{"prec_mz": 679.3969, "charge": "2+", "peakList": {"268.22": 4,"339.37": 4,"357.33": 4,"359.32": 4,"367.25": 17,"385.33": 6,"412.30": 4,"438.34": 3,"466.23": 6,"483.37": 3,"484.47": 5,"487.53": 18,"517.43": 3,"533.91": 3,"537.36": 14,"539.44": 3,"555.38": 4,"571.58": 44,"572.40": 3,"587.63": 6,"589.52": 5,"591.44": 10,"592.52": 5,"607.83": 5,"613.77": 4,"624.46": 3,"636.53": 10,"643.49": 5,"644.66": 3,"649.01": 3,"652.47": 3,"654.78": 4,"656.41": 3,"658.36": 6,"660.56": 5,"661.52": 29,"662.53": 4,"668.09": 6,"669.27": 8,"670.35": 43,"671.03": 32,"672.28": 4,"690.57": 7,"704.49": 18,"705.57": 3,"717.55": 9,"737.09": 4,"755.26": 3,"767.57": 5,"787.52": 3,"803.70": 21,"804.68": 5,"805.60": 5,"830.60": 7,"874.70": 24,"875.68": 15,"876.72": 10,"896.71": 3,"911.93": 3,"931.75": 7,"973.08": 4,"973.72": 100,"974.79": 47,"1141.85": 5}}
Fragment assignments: 359.32 (y3), 973.72 (y9), 487.53 (y9²⁺), 385.33 (b4), 539.44 (y5-H2O), 787.52 (y7-H2O), 268.22 (b3-H2O), 367.25 (b4-H2O), 357.33 (a4), 670.35 (p-H2O²⁺), 974.79 (y9 iso1)
Candidate sequences:
- LATVPAM[+15.9949]TVVALR (confident, 98%)
Theoretical neutral mass: 1356.7799 Da
Explained intensity: 37%
Bond coverage: 2 of 12
Observed mass: 1356.779 Da

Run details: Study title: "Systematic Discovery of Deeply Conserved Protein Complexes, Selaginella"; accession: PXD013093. The origin of the sample is Selaginella moellendorffii. Proteins were digested with trypsin. Spectra were acquired on Orbitrap Fusion Lumos. Fragment m/z values are accurate only to about 0.5.